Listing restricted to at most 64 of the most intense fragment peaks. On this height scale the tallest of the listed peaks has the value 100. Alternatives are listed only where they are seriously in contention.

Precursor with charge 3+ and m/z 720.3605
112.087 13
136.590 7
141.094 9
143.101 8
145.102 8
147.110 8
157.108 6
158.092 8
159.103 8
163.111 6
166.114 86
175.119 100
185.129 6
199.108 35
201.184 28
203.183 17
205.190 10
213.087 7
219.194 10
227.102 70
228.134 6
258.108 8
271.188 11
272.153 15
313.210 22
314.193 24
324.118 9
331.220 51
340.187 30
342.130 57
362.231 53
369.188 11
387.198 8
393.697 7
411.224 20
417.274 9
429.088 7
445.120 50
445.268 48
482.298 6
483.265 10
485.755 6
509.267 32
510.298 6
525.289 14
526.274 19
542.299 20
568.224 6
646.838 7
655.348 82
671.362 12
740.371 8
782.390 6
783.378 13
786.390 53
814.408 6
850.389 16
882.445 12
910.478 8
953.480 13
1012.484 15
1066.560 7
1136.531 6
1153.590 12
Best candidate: (itraq8)-GM(ox)PEDPELAVQEPDRR
Reliability: near certain, 99%
Mods: an iTRAQ 8-plex tag on the N-terminus and oxidation on M2; Chemical formula: C83[13C]7H147N26[15N]O32S; Share of listed intensity explained: 79%; Cleavages seen: 8 of 15; Source protein: Solute carrier family 25 member 44 (Slc25a44, A6J675); Location: 4-19; Order taken from the database: P3-D5, P6-E7, A9-E12, P13-D14
Fragment assignments:
immonium R-17	112.087
y1-18	157.108
y1-17	158.092
y2^2	166.114
y1	175.119
int. LA	185.129
int. PE-28	199.108
int. DP	213.087
int. PE	227.102
int. VQ	228.134
int. QE	258.108
y4^2	272.153
y2-18	313.210
y2-17	314.193
int. PED-18	324.118
y2	331.220
int. PEL	340.187
int. PED	342.130
b1	362.231
int. PDR	369.188
int. PELA	411.224
b2-64	445.268
y8^2	485.755
b2	509.267
int. PELAV	510.298
y4-18	525.289
y4-17	526.274
y9^2	542.299
int. PEDPE	568.224
y11-17^2	646.838
y11^2	655.348
b4-64	671.362
y6-18	782.390
y6-17	783.378
b5-64	786.390
b5	850.389
y7-17	882.445
y8-17	953.480
b7-64	1012.484
y9-17	1066.560

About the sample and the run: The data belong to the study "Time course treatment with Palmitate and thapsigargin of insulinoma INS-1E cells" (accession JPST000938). The sample material stems from Rattus rattus. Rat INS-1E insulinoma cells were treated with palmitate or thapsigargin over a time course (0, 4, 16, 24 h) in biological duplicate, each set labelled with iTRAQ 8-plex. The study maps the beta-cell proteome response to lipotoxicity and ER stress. Sample details: material: INS-1E insulinoma cells; strain: INS-1E. Digestion enzyme: trypsin. The peptide ions were fragmented by HCD; the mass spectrometer was LTQ Orbitrap Velos.